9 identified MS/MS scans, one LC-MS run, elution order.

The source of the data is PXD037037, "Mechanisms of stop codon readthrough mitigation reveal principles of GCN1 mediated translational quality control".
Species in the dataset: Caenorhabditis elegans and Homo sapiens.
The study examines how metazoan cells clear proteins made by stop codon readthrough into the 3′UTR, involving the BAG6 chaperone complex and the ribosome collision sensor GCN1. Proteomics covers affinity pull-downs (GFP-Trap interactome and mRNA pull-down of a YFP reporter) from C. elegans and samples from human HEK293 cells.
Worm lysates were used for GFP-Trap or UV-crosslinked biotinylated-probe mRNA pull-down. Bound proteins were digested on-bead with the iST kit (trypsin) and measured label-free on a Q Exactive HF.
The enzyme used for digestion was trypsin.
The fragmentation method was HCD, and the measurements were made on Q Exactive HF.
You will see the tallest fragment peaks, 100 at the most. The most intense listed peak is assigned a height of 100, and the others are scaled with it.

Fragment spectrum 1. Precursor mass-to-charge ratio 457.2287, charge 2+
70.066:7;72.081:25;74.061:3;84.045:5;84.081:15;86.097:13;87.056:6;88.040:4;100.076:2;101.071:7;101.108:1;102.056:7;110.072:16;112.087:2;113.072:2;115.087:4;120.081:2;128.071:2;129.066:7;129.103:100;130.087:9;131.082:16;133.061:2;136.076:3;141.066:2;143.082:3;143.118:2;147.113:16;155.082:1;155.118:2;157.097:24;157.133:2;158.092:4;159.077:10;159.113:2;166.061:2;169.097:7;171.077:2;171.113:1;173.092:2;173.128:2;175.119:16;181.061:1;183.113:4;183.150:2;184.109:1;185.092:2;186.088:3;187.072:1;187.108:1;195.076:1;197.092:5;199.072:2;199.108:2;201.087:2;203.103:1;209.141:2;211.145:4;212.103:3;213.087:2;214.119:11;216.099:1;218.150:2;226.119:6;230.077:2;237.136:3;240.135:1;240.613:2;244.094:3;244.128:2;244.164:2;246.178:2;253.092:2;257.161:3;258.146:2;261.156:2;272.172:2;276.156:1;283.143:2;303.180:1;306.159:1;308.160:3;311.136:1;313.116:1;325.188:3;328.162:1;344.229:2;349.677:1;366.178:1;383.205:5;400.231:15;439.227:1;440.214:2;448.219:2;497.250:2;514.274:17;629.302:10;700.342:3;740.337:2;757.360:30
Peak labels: 175.119 (y1 +R); 303.180 (y2 +Q); 400.231 (y3 +P); 514.274 (y4 +N); 629.302 (y5 +D); 700.342 (y6 +A); 757.360 (y7 +G); 157.097 (b2 +GV); 214.119 (b3 +G); 158.092 (y1-NH3); 383.205 (y3-NH3); 497.250 (y4-NH3); 740.337 (y7-NH3); 129.103 (a2); 448.219 (prec-H2O^2); 129.066 (int. GA); 159.077 (int. AD-CO); 184.109 (int. NP-CO); 187.072 (int. AD); 212.103 (int. NP); 226.119 (int. PQ); 230.077 (int. DN); 244.094 (int. GAD); 70.066 (immonium P); 72.081 (immonium V); 84.045 (immonium Q-NH3); 87.056 (immonium N); 88.040 (immonium D); 101.071 (immonium Q); 112.087 (immonium R-NH3)
Interpretation: GVGADNPQR, 99%
Measured neutral mass: 912.443 Da

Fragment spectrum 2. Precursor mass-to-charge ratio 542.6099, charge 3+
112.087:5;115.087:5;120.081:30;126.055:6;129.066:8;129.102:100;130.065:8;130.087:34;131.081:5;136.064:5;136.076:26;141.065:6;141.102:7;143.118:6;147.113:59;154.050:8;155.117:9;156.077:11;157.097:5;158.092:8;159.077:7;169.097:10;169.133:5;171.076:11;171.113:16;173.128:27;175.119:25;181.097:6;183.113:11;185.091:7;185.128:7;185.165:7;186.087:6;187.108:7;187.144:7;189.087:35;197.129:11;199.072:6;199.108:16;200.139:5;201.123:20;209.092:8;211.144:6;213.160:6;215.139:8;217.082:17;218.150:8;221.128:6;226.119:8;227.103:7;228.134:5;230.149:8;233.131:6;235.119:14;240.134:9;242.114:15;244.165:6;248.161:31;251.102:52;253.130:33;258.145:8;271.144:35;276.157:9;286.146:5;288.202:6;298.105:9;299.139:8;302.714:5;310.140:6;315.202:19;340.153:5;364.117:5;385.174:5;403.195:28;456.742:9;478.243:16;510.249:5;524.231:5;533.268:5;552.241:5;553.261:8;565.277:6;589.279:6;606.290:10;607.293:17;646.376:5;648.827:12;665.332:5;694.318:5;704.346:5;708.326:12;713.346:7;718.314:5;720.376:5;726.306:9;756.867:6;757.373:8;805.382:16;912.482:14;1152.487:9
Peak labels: 147.113 (y1 +K); 248.161 (y2 +T); 646.376 (y6); 912.482 (y8 +HE); 456.742 (y8^2); 648.827 (y13^2); 713.346 (y14^2 +E); 756.867 (y15^2 +S); 201.123 (b2 +IS); 129.102 (y1-H2O); 130.087 (y1-NH3); 230.149 (y2-H2O); 704.346 (y14-H2O^2); 183.113 (b2-H2O); 173.128 (a2); 757.373 (y15^2 13C)
Interpretation: ISEGGGNVHEGEVITK, 90%
Measured neutral mass: 1624.808 Da

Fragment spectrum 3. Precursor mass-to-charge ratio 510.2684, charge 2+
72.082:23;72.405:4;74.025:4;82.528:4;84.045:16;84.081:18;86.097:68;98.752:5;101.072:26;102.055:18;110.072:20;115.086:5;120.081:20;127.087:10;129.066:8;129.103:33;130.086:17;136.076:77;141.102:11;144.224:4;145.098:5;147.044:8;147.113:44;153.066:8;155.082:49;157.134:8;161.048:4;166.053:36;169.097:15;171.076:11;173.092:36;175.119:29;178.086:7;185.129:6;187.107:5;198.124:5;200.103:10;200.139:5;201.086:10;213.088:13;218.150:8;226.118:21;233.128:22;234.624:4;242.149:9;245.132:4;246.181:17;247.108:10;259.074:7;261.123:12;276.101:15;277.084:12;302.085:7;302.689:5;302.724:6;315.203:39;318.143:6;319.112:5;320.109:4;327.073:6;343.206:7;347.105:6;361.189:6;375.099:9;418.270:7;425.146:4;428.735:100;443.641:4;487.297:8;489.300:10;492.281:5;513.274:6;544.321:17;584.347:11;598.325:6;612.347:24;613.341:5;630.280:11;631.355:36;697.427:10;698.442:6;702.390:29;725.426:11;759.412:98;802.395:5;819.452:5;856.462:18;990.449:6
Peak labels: 175.119 (y1 +R); 487.297 (y4 +VNV); 544.321 (y5 +G); 631.355 (y6 +S); 702.390 (y7 +A); 759.412 (y8 +G); 856.462 (y9 +P); 428.735 (y9^2); 261.123 (b2 +YP); 318.143 (b3 +G); 613.341 (y6-H2O); 233.128 (a2); 226.118 (int. PGA); 72.082 (immonium V); 136.076 (immonium Y)
Interpretation: YPGASGVNVR, 99%
Measured neutral mass: 1018.522 Da

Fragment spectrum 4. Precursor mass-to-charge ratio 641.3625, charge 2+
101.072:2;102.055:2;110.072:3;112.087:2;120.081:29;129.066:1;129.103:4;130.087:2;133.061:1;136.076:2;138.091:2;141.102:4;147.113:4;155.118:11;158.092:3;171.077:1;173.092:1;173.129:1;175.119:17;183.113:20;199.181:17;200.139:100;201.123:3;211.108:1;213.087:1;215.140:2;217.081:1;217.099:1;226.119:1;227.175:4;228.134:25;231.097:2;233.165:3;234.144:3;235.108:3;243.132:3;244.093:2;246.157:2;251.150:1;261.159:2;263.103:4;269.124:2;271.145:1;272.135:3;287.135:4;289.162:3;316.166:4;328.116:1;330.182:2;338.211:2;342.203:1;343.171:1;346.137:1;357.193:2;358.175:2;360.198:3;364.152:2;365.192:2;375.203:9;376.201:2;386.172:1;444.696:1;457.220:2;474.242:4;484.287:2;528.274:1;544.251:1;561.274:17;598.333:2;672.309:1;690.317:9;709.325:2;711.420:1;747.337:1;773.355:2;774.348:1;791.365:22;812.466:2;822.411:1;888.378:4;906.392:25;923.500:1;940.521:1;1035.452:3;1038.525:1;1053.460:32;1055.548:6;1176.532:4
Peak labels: 147.113 (y1 +K); 234.144 (y2 +S); 484.287 (y4 +HL); 598.333 (y5 +N); 711.420 (y6 +L); 812.466 (y7 +T); 940.521 (y8 +Q); 1055.548 (y9 +D); 528.274 (y9^2); 227.175 (b2 +II); 342.203 (b3 +D); 129.103 (y1-H2O); 130.087 (y1-NH3); 923.500 (y8-NH3); 1038.525 (y9-NH3); 199.181 (a2); 101.072 (immonium Q); 110.072 (immonium H)
Interpretation: IIDQTLNHLSK, 90%
Measured neutral mass: 1280.710 Da
Looks chimeric with: NLFDTESNANR/2 at m/z 640.80, with 175.119 (y1); 228.134 (b2); 289.162 (y2); 360.198 (y3); 375.203 (b3); 474.242 (y4); 561.274 (y5); 690.317 (y6); 791.365 (y7); 906.392 (y8); 1053.460 (y9)

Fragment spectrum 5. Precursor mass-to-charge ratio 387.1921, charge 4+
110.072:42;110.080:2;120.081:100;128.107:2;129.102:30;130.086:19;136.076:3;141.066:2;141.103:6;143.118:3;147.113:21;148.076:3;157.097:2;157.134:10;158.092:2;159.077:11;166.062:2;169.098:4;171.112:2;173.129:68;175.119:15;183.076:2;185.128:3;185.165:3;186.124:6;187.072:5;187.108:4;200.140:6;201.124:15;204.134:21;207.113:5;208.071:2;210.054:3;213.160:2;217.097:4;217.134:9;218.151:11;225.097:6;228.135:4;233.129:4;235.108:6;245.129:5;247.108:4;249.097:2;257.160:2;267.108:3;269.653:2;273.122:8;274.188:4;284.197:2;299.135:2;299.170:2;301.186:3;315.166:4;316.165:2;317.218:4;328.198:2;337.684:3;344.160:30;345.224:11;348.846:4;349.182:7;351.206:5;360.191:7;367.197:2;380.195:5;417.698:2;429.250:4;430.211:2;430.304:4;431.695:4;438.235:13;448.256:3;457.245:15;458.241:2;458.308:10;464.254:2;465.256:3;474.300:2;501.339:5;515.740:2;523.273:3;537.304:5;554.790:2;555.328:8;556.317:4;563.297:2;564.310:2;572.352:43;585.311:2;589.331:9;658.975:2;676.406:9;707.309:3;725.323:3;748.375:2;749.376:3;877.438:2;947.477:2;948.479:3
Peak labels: 147.113 (y1 +K); 204.134 (y2 +G); 351.206 (y3 +F); 438.235 (y4 +S); 537.304 (y5 +V); 337.684 (y6^2 +H); 563.297 (y10^2); 129.102 (y1-H2O); 130.086 (y1-NH3); 186.124 (y2-H2O); 187.108 (y2-NH3); 235.108 (a2); 315.166 (int. TVN); 110.072 (immonium H); 120.081 (immonium F)
Interpretation: FDASHTVNHVSFGK, 99%
Measured neutral mass: 1544.739 Da

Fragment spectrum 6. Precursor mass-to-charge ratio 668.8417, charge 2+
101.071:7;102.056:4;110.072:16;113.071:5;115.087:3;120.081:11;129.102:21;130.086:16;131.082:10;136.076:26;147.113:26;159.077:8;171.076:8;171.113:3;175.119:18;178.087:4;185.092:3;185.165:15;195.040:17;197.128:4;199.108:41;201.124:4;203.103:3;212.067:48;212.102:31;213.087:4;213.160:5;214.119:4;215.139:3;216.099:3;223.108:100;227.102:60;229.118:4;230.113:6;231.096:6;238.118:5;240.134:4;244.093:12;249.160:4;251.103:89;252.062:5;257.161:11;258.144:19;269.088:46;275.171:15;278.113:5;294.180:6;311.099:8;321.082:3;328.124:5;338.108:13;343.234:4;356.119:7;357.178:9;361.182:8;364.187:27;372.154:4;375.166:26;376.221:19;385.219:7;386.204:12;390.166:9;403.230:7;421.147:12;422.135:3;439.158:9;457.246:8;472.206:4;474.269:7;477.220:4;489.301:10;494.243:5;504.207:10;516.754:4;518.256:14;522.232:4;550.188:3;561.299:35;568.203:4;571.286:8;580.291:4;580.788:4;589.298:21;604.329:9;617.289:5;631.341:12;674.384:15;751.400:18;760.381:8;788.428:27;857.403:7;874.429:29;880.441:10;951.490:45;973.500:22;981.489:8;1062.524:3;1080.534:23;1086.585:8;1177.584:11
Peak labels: 147.113 (y1 +K); 275.171 (y2 +Q); 403.230 (y3 +Q); 518.256 (y4 +D); 631.341 (y5 +L); 760.381 (y6 +E); 874.429 (y7 +N); 973.500 (y8 +V); 1086.585 (y9 +L); 251.103 (b2 +SY); 364.187 (b3 +L); 129.102 (y1-H2O); 130.086 (y1-NH3); 257.161 (y2-H2O); 258.144 (y2-NH3); 385.219 (y3-H2O); 386.204 (y3-NH3); 857.403 (y7-NH3); 223.108 (a2); 357.178 (int. NEL); 372.154 (int. DQQ); 376.221 (int. YLV); 472.206 (int. NELD); 101.071 (immonium Q); 102.056 (immonium E); 136.076 (immonium Y)
Interpretation: SYLVNELDQQK, 99%
Measured neutral mass: 1335.669 Da

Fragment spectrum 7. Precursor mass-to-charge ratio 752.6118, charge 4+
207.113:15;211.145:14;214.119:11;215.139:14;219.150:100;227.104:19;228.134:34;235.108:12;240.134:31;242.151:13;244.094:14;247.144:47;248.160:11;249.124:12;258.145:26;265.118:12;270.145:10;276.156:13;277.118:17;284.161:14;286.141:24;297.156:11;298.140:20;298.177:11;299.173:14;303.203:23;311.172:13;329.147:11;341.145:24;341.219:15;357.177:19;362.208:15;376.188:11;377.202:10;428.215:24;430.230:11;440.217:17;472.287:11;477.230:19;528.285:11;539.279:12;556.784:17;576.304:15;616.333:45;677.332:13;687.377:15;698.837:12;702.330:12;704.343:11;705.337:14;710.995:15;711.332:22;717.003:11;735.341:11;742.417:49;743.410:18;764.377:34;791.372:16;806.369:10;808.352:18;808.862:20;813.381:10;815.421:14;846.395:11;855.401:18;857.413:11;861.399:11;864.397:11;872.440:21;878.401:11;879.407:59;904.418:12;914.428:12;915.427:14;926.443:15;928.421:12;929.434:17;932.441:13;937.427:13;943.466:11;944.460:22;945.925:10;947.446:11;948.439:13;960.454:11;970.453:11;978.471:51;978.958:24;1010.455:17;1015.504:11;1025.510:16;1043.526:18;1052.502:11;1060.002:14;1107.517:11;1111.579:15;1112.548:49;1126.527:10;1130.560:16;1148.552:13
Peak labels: 303.203 (y3 +VGK); 742.417 (y7); 247.144 (b2 +VF); 376.188 (b3 +E); 1052.502 (b8); 978.471 (b16^2); 1060.002 (b17^2 +Y); 857.413 (y15-NH3^2); 219.150 (a2); 341.145 (int. PEN); 440.217 (int. PENV)
Interpretation: VFEYIDREPQIQHNGEYM(+15.99)PENVVGK, 90%
Measured neutral mass: 3006.418 Da
Looks chimeric with: LAFVSHDSSVSFVDSTVDSQK/3 at m/z 752.37, with 477.230 (y4); 576.304 (y5); 764.377 (y7); 879.407 (y8); 1043.526 (b10)

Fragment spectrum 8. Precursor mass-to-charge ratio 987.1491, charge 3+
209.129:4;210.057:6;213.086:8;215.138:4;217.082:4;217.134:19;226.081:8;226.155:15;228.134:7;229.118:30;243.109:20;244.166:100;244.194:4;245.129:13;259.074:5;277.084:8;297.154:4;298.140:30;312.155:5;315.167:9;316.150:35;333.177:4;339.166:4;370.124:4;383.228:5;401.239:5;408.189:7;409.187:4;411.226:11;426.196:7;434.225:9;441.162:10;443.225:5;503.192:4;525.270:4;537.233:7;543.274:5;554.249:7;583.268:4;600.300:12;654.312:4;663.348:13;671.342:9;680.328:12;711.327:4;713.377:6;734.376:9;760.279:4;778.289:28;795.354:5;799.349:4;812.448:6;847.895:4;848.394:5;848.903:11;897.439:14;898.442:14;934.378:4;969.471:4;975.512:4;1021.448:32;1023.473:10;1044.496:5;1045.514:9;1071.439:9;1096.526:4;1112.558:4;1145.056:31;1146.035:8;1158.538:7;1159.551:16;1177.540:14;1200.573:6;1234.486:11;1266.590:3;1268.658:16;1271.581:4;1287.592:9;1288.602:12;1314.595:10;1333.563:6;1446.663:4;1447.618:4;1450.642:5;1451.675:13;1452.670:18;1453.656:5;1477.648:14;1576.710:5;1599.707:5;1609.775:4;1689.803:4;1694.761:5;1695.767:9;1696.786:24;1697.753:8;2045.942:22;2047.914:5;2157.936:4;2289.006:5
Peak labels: 244.166 (y2 +PK); 312.155 (y5^2 +YTD); 680.328 (y6 +G); 795.354 (y7 +D); 1021.448 (y9 +PE); 1177.540 (y11 +GV); 1314.595 (y12 +H); 1477.648 (y13 +Y); 1576.710 (y14 +V); 1689.803 (y15 +L); 1096.526 (y20^2); 1145.056 (y21^2 +P); 229.118 (b2 +VE); 316.150 (b3 +S); 543.274 (b5 +IN); 671.342 (b6 +Q); 226.155 (y2-H2O); 1044.496 (y19-NH3^2); 1200.573 (y22-NH3^2); 298.140 (b3-H2O); 411.226 (b4-H2O); 525.270 (b5-H2O); 654.312 (b6-NH3); 297.154 (int. SIN-H2O); 315.167 (int. SIN); 443.225 (int. SINQ); 600.300 (int. PSSTNL)
Interpretation: VESINQPSSTNLLVYHGVPEDGYTDPK, 99%
Measured neutral mass: 2958.425 Da

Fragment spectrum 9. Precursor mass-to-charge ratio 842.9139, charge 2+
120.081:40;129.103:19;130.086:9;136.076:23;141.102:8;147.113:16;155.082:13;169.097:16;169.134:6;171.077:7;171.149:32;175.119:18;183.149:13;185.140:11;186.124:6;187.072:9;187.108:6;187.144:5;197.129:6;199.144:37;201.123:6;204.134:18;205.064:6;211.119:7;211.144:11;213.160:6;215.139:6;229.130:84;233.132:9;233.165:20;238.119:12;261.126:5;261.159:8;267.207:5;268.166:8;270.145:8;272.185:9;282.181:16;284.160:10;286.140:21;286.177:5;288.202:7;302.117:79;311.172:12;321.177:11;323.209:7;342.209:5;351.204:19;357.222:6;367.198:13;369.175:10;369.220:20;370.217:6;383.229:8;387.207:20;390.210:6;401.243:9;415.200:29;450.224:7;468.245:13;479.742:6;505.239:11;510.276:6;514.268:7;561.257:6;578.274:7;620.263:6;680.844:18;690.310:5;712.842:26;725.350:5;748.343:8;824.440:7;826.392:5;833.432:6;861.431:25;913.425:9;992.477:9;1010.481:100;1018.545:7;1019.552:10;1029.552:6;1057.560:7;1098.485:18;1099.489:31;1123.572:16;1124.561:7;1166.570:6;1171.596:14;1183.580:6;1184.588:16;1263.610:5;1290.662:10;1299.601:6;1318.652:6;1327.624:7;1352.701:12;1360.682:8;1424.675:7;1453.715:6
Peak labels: 147.113 (y1 +K); 321.177 (y3 +SS); 450.224 (y4 +E); 578.274 (y5 +Q); 725.350 (y6 +F); 826.392 (y7 +T); 913.425 (y8 +S); 1010.481 (y9 +P); 1123.572 (y10 +L); 1327.624 (y12 +GM(+15.99)); 1424.675 (y13 +P); 712.842 (y13^2); 261.159 (b2 +LF); 129.103 (y1-H2O); 130.086 (y1-NH3); 561.257 (y5-NH3); 992.477 (y9-H2O); 1360.682 (y13-CH4SO); 680.844 (y13-CH4SO^2); 233.165 (a2); 286.140 (int. PST); 302.117 (int. PGM(+15.99)); 415.200 (int. PGM(+15.99)L); 690.310 (int. PSTFQE); 120.081 (immonium F)
Interpretation: LFPGM(+15.99)LPSTFQESSK, 90%
Measured neutral mass: 1683.813 Da